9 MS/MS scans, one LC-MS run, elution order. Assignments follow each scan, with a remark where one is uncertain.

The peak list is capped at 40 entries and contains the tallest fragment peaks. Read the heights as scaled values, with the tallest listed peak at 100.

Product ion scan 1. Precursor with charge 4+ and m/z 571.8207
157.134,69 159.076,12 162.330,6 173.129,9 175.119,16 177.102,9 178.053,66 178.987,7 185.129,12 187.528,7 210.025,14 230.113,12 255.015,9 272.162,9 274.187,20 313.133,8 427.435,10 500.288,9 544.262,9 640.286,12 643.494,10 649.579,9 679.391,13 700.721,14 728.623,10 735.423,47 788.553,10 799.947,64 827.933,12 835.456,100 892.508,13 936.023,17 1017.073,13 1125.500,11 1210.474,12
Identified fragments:
175.119 → y1 +R
274.187 → y2 +V
500.288 → y4 +PE
735.423 → y12²⁺
799.947 → y13²⁺ +E
835.456 → y14²⁺ +A
185.129 → b2 +AI
892.508 → b17²⁺
157.134 → a2
159.076 → int(TG)
230.113 → int(TGA)
272.162 → int(ITG)
Assignment: AITGASLAEIMAKRNQKPEVR via the M+1 peak
Reliability: probable, 90%

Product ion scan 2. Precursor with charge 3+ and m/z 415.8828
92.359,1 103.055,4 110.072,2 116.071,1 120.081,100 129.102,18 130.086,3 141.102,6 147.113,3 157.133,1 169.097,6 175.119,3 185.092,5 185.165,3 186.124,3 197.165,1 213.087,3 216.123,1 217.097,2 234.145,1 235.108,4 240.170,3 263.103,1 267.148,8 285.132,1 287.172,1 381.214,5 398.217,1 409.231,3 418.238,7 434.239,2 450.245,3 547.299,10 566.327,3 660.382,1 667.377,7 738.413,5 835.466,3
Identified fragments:
147.113 → y1 +K
234.145 → y2 +S
381.214 → y3 +F
566.327 → y5 +GK
667.377 → y6 +T
738.413 → y7 +A
835.466 → y8 +P
418.238 → y8²⁺
129.102 → y1-H2O
130.086 → y1-NH3
409.231 → y8-H2O²⁺
267.148 → a2
141.102 → int(PA-CO)
169.097 → int(PA)
185.092 → int(DP-CO)
186.124 → int(GK)
213.087 → int(DP)
217.097 → int(FS-H2O)
235.108 → int(FS)
263.103 → int(FD)
287.172 → int(TGK)
434.239 → int(TGKF)
120.081 → imm(F)
Assignment: FFDPATGKFSK via the M+1 peak
Reliability: confident, 99%

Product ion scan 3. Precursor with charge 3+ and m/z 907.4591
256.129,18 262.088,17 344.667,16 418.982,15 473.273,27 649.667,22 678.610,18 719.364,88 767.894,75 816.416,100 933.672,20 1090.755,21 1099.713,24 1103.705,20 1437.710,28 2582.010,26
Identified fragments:
473.273 → y5
1437.710 → y14
719.364 → y14²⁺
767.894 → y15²⁺ +P
816.416 → y16²⁺ +P
256.129 → b3-H2O
Assignment: TATLEASATLEPPPPAPEDEKTPAASK via the M+1 peak
Reliability: possible, 60%

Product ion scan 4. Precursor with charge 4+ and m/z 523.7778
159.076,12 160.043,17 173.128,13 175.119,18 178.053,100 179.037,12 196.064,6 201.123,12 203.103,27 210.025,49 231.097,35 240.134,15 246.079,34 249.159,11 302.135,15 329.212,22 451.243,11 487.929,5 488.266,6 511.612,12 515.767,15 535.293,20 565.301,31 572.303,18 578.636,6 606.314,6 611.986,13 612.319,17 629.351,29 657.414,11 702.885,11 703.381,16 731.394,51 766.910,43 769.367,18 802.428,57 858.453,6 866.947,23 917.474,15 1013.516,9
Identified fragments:
175.119 → y1 +R
657.414 → y5
329.212 → y5²⁺
451.243 → y7²⁺ +ED
515.767 → y8²⁺ +E
565.301 → y9²⁺ +V
629.351 → y10²⁺ +K
702.885 → y11²⁺ +F
731.394 → y12²⁺ +G
487.929 → y12³⁺
766.910 → y13²⁺ +A
511.612 → y13³⁺
802.428 → y14²⁺ +A
535.293 → y14³⁺
866.947 → y15²⁺ +E
917.474 → y16²⁺ +T
611.986 → y16³⁺
159.076 → b2 +GT
1013.516 → y8-NH3
240.134 → b3-H2O
173.128 → int(TV-CO)
201.123 → int(TV)
203.103 → int(TE-CO)
231.097 → int(TE)
302.135 → int(TEA)
488.266 → y12³⁺ iso1
612.319 → y16³⁺ iso1
703.381 → y11²⁺ iso1
Assignment: GTVTEAAGFKVEEDVNRLR via the M+1 peak
Reliability: confident, 99%

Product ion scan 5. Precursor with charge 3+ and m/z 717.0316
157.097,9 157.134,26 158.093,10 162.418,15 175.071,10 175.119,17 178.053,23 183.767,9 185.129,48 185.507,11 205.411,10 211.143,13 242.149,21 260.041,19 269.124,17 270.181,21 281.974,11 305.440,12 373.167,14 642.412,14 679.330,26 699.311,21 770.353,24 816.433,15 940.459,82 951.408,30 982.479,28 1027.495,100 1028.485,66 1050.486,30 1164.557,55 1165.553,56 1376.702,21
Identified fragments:
175.119 → y1 +R
699.311 → y5
770.353 → y6 +A
940.459 → y8 +GL
1027.495 → y9 +S
1164.557 → y10 +H
1376.702 → y12 +IV
982.479 → y18²⁺
185.129 → b2 +IA
242.149 → b3 +G
158.093 → y1-NH3
157.134 → a2
1165.553 → y10 iso1
Assignment: IAGASEKDIVHSGLAYTMER via the M+1 peak
Reliability: probable, 90%

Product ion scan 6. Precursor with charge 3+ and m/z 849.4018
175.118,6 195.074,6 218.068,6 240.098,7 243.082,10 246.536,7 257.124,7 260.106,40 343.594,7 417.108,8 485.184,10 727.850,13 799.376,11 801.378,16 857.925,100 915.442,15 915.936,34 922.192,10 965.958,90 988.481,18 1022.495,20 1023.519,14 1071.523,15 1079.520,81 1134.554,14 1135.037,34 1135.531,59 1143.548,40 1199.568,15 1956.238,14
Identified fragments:
175.118 → y1 +R
988.481 → y8
801.378 → y13²⁺
857.925 → y14²⁺ +L
915.442 → y15²⁺ +D
965.958 → y16²⁺ +T
1022.495 → y17²⁺ +I
1079.520 → y18²⁺ +N
1143.548 → y19²⁺ +Q
260.106 → b2 +MQ
1199.568 → y10-NH3
727.850 → y12-H2O²⁺
1134.554 → y19-H2O²⁺
1135.037 → y19-NH3²⁺
243.082 → b2-NH3
485.184 → b4-NH3
257.124 → int(QQ)
915.936 → y15²⁺ iso1
1135.531 → y19-NH3²⁺ iso1
Assignment: MQQNITDLEQQLDEEEAARQR via the M+1 peak
Reliability: probable, 90%

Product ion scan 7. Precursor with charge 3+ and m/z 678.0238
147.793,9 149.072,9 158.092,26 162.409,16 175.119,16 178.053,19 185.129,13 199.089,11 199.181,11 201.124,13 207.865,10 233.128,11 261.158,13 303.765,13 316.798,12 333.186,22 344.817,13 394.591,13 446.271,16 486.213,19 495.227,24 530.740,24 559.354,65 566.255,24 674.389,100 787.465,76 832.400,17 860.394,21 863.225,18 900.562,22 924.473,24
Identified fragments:
175.119 → y1 +R
333.186 → y3 +AS
446.271 → y4 +L
559.354 → y5 +I
674.389 → y6 +D
787.465 → y7 +I
900.562 → y8 +L
860.394 → b9
495.227 → b10²⁺ +E
530.740 → b11²⁺ +A
566.255 → b12²⁺ +A
486.213 → b10-H2O²⁺
158.092 → a2
832.400 → a9
185.129 → int(AL)
Assignment: NAMKGAGTEEAALIDILASR via the M+1 peak
Reliability: confident, 99%

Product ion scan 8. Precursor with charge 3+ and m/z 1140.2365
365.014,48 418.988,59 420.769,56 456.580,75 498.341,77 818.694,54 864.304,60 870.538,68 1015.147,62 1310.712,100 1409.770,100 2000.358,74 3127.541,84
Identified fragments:
498.341 → y4
870.538 → y8
1310.712 → y11 +NYY
1409.770 → y12 +V
Assignment: GKNQAFLEMNTVDQAQTMVNYYATVTPLIR via the M+2 peak
Reliability: possible, 40%
Next best: GKN[Deamidated]QAFLEMNTVDQAQTMVNYYATVTPLIR via the M+1 peak (unlikely, 5%); GKNQAFLEMN[Deamidated]TVDQAQTMVNYYATVTPLIR via the M+1 peak (unlikely, 5%)
The extra dalton could be deamidation or an isotope peak.

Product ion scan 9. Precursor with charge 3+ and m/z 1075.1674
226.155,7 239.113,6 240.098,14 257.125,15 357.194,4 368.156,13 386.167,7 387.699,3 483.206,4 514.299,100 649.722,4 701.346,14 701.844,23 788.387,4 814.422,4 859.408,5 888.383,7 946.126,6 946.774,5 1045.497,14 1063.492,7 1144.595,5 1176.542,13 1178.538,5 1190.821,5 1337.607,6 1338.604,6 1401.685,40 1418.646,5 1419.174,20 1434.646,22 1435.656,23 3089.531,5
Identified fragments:
514.299 → y4
1045.497 → y8
1176.542 → y9 +M
1401.685 → y11 +PK
701.346 → y11²⁺
257.125 → b3 +QGA
386.167 → b4 +E
239.113 → b3-H2O
240.098 → b3-NH3
368.156 → b4-H2O
226.155 → int(PK)
357.194 → int(PKM)
701.844 → y11²⁺ iso1
Assignment: QGAEPPTFTGWFQAWDPKMWETDPLER via the M+3 peak
Reliability: probable, 85%

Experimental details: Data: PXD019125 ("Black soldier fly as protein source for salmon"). The analysed material came from Salmo salar. Conditions of this sample: material: skin mucus; time: 7 weeks of feeding. Peptides were produced with trypsin as the protease. MS/MS on Q Exactive, fragmentation by HCD.